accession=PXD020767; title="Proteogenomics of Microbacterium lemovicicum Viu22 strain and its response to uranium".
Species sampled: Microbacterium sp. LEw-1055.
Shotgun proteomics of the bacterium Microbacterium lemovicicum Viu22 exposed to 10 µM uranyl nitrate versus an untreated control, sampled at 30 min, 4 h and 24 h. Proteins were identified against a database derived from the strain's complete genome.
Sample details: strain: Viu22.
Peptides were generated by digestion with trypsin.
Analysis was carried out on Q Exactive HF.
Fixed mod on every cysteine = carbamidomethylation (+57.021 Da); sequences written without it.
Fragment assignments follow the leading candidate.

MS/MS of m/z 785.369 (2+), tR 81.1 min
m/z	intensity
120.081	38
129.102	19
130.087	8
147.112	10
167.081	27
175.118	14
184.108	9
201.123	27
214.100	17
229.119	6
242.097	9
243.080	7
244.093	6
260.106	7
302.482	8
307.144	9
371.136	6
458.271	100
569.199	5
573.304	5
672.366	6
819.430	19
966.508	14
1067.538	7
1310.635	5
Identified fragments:
175.118,y1
458.271,y4
573.304,y5
672.366,y6
819.430,y7
966.508,y8
1067.538,y9
1310.635,y11
260.106,b2
242.097,b2-H2O
243.080,b2-NH3
371.136,b3-NH3
244.093,internal QD
120.081,imm F
Match: QMQDTFFVDPVSR
Assignment confidence: almost certain, 99%
Other contenders: -
PTMs: none
Calculated monoisotopic mass: 1568.7293 Da
Intensity explained: 63%
Backbone bonds with an ion: 8 of 12
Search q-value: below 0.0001